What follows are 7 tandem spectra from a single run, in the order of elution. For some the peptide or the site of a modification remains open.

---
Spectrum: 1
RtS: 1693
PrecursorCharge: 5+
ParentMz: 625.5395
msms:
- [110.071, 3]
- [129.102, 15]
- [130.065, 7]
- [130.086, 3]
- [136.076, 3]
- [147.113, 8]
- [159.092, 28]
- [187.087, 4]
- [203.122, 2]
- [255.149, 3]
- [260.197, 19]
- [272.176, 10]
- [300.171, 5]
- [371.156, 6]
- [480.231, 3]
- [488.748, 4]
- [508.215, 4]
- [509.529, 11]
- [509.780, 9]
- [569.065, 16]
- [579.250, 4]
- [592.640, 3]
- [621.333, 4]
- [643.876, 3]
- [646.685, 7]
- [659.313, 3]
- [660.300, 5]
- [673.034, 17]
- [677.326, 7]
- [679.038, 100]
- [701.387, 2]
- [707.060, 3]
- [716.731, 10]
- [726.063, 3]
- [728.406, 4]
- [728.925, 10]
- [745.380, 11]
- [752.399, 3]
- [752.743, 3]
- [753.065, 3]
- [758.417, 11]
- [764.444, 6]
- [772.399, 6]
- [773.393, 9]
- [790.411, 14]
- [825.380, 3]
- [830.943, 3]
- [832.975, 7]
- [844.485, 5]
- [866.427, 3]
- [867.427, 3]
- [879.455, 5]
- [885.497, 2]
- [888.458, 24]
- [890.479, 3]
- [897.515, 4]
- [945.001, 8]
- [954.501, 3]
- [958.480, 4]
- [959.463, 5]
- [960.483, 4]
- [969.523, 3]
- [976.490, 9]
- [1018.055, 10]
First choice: QKGYEALWLPGTDHAGIATQVRVEKDLK
P(correct): 0.90
Not ruled out: n/a
Annotated peaks: y1 147.113, y2 260.197, y11++ 643.876, y13++ 728.925, y14++ 764.444, y15++ 832.975, y18++ 969.523, y18+++ 646.685, y19++ 1018.055, y19+++ 679.038, y20+++ 716.731, b6 677.326, b7 790.411, b8 976.490, b8++ 488.748, y1-H2O 129.102, y1-NH3 130.086, b6-H2O 659.313, b6-NH3 660.300, b7-H2O 772.399, b8-H2O 958.480, b8-NH3 959.463, b8-NH3++ 480.231, internal-LW-CO 272.176, internal-LW 300.171, internal-PGTD 371.156, internal-PGTDH 508.215, internal-PGTDHA 579.250, immonium H 110.071, immonium Y 136.076, immonium W 159.092

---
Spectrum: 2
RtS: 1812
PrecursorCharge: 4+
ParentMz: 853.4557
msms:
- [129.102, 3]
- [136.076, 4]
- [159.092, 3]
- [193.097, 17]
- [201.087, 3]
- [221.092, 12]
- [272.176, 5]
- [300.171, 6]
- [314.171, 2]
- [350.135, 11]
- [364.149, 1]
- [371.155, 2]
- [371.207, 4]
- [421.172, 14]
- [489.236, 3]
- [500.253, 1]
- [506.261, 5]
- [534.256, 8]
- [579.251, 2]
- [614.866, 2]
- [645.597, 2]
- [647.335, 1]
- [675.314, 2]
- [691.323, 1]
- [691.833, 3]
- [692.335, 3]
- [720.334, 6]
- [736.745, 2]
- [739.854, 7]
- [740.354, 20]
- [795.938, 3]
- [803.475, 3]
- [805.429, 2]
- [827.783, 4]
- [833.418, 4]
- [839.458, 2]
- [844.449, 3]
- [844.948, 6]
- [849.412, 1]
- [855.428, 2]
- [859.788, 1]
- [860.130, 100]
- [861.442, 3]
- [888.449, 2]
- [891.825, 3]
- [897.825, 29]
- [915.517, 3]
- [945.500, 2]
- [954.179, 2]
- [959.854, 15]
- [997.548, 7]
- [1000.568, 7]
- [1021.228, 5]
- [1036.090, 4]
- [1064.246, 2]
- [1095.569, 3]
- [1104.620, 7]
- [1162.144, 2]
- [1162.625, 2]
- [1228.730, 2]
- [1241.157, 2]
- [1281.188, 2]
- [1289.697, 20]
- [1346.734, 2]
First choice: GYEALWLPGTDHAGIATQVRVEKDLKQTTGR
P(correct): 0.90
Not ruled out: n/a
Annotated peaks: y7 803.475, y16++ 915.517, y18++ 1000.568, y19++ 1036.090, y20++ 1104.620, y20+++ 736.745, y21++ 1162.144, y23++ 1241.157, y23+++ 827.783, y24++ 1289.697, y24+++ 860.130, y25+++ 897.825, y26+++ 959.854, y27+++ 997.548, y28+++ 1021.228, y29+++ 1064.246, b2 221.092, b3 350.135, b4 421.172, b5 534.256, b6 720.334, b7 833.418, y24-NH3++ 1281.188, a2 193.097, a5 506.261, a7 805.429, internal-EA 201.087, internal-LW-CO 272.176, internal-LW 300.171, internal-EAL 314.171, internal-YEA 364.149, internal-PGTD 371.155, internal-ALW 371.207, internal-EALW 500.253, internal-PGTDHA 579.251, immonium Y 136.076, immonium W 159.092

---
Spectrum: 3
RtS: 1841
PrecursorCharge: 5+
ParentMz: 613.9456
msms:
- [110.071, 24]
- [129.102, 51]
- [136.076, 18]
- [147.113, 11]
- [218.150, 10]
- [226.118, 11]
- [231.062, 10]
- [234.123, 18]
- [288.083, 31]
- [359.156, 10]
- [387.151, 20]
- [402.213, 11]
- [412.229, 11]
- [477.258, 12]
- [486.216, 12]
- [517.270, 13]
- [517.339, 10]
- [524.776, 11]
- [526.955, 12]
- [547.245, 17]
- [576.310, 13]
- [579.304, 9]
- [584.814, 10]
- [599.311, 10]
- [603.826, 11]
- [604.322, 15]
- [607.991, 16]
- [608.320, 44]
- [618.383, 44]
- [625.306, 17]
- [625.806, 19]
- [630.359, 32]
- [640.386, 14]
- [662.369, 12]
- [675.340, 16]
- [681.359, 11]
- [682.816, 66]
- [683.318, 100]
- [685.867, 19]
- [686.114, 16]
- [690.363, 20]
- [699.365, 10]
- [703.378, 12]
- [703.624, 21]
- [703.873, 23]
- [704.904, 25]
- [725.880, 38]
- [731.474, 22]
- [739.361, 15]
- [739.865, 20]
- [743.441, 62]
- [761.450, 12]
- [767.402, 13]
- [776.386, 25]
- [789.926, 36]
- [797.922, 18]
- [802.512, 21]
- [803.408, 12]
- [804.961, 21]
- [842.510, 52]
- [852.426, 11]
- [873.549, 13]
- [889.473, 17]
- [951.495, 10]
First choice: NKPHVNVGTIGHVDHGKTSLTAAITSVLAK
P(correct): 0.90
Not ruled out: n/a
Annotated peaks: y1 147.113, y2 218.150, y5 517.339, y6 618.383, y7 731.474, y8 802.512, y9 873.549, b4 477.258, b6 690.363, b15++ 803.408, y1-H2O 129.102, b2-NH3 226.118, b14-H2O++ 725.880, immonium H 110.071
Another precursor seems to contribute: NFKAEVYVLTKEEGGR (3+, m/z 613.99): y5 547.245, y6 675.340, b7 852.426, y8 889.473, b8 951.495

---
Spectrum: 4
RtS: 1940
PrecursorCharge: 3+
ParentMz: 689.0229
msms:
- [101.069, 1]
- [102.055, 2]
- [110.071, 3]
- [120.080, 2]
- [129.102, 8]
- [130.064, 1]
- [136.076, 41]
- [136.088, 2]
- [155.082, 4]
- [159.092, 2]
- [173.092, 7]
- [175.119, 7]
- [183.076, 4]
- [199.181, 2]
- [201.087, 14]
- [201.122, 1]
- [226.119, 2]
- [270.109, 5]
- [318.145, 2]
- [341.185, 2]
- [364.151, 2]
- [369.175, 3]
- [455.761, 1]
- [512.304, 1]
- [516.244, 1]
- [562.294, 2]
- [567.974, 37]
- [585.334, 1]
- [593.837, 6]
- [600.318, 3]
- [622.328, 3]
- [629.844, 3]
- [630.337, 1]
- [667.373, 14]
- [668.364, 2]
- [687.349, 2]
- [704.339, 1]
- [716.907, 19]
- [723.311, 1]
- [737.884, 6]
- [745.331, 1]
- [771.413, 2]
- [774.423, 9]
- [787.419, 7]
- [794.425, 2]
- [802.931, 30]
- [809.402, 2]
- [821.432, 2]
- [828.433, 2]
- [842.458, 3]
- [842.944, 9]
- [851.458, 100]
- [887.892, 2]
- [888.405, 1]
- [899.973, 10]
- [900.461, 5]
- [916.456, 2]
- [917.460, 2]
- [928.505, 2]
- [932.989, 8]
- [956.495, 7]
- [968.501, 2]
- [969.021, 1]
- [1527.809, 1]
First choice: EAYPGDVFYLHSRLLER
P(correct): 0.99
Not ruled out: n/a
Annotated peaks: y1 175.119, y7++ 455.761, y8++ 512.304, y9++ 593.837, y10++ 667.373, y11++ 716.907, y12++ 774.423, y13++ 802.931, y14++ 851.458, y14+++ 567.974, y15++ 932.989, y15+++ 622.328, y16++ 968.501, b2 201.087, b3 364.151, y13-NH3++ 794.425, y14-H2O++ 842.458, y14-NH3++ 842.944, b2-H2O 183.076, a1 102.055, a2 173.092, internal-PG 155.082, internal-PGD 270.109, internal-YPG 318.145, internal-PGDV 369.175, internal-PGDVF 516.244, immonium H 110.071, immonium F 120.080, immonium Y 136.076
Another precursor seems to contribute: LREVSWGQPQVTDASHLVVFCARR (4+, m/z 689.36): b5 585.334, b6 771.413, b7 828.433, b8 956.495

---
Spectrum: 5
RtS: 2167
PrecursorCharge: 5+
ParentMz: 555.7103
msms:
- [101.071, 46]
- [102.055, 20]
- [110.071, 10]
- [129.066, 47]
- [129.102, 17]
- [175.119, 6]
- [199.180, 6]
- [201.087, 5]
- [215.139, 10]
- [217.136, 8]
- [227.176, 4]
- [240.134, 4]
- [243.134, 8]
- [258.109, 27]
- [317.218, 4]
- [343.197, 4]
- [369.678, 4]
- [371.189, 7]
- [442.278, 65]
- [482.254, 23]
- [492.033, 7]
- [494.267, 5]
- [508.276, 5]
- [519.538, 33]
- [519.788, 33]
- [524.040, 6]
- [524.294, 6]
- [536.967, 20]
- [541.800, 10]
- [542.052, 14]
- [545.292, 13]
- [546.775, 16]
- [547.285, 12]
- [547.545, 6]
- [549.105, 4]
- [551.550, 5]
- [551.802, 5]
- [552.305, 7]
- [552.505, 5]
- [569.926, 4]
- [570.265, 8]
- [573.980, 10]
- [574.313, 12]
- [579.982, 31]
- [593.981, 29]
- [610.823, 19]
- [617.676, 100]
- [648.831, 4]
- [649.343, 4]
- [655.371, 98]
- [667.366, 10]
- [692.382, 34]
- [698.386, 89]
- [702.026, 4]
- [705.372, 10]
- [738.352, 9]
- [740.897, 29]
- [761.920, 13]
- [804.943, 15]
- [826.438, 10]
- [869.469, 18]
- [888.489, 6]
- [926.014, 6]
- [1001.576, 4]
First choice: EADRFNHHYIGTEHLLLGLLKLGK
P(correct): 0.60
Not ruled out: another sequence or form (prob. 0.40)
Annotated peaks: y3 317.218, b2 201.087, b14+++ 569.926, b18+++ 702.026, y1-H2O 129.102, a1 102.055, precursor-NH3^5 552.305, immonium H 110.071, precursor-NH3^5 iso1 552.505, b14+++ iso1 570.265

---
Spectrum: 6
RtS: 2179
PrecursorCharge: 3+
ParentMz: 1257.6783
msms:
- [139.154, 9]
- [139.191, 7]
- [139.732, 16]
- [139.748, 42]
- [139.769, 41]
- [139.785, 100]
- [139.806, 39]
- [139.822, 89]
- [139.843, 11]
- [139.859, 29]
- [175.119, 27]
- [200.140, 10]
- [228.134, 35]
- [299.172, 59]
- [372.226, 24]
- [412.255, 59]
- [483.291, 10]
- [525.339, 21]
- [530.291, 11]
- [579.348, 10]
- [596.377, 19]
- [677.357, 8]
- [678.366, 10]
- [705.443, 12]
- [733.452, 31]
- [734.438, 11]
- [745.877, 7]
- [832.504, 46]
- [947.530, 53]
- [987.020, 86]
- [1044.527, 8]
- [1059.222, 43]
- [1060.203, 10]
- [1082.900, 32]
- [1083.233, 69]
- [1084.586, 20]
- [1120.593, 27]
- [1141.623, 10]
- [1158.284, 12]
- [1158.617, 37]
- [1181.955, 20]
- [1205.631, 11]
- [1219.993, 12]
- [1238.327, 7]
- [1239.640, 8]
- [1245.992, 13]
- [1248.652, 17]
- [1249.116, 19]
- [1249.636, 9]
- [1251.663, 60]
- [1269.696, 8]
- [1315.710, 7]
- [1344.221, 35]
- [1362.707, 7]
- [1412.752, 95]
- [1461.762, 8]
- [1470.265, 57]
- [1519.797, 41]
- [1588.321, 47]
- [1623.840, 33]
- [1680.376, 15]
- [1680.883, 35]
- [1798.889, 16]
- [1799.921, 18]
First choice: NLAIIAHVDHGKTTLVDQLLQAGGAYRANQAVQER
P(correct): 0.90
Not ruled out: n/a
Annotated peaks: y1 175.119, y12 1362.707, y14++ 745.877, y18++ 987.020, y19++ 1044.527, y23++ 1251.663, y24++ 1315.710, y25++ 1344.221, y26++ 1412.752, y27++ 1470.265, y28++ 1519.797, y29++ 1588.321, y30++ 1623.840, y31++ 1680.376, y32+++ 1158.284, b2 228.134, b3 299.172, b4 412.255, b5 525.339, b6 596.377, b8 832.504, b9 947.530, b10 1084.586, b11 1141.623, b12 1269.696, y27-NH3++ 1461.762, b6-NH3 579.348, b13-NH3++ 677.357, a2 200.140, internal-QLLQ 483.291, y32+++ iso1 1158.617, y31++ iso1 1680.883

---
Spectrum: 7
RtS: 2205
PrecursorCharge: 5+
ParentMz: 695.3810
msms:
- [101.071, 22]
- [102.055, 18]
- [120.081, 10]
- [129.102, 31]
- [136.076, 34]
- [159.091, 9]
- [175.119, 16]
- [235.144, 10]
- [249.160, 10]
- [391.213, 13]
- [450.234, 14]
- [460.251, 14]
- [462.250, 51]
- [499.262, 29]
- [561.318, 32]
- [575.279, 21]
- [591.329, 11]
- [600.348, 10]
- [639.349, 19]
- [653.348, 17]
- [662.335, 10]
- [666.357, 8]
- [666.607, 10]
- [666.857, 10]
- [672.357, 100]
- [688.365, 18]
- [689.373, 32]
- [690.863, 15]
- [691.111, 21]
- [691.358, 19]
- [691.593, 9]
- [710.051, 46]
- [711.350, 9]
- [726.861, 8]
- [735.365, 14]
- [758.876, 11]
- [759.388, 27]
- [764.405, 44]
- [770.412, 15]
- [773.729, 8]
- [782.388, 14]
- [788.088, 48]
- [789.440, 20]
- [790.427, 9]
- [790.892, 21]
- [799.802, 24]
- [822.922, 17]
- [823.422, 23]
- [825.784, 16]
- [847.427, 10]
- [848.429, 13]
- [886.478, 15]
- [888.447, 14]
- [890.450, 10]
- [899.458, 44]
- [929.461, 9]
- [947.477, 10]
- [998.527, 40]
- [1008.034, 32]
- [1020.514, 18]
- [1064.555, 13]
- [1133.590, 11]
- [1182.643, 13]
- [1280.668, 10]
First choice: VRLTNGEEVIAYIGGEGHNLQEHSIVLVRGGR
P(correct): 0.90
Not ruled out: n/a
Annotated peaks: y1 175.119, y14++ 789.440, y16++ 886.478, y16+++ 591.329, y18+++ 653.348, y19++ 1008.034, y19+++ 672.357, y20+++ 710.051, y21+++ 764.405, y22+++ 788.088, y23+++ 825.784, b7 770.412, b8 899.458, b8++ 450.234, b9 998.527, b11 1182.643, b2-NH3++ 120.081, immonium Q 101.071, immonium E 102.055, immonium Y 136.076
Another precursor seems to contribute: DYQRTALTAIKEGKWQEALDAVDR (4+, m/z 695.11): y4 460.251, y5 575.279, y6 688.365, b7 848.429, y8 888.447, b9 1020.514, b10 1133.590

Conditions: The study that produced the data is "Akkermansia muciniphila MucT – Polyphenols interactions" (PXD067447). The sample originates from Akkermansia muciniphila ATCC BAA-835. Recorded for this sample: strain: MucT (ATCC BAA-835); material: cells; medium: basal medium; treatment: vehicle control; time: 12 h. enzyme=trypsin. Run on Orbitrap Exploris 480, fragmented with HCD.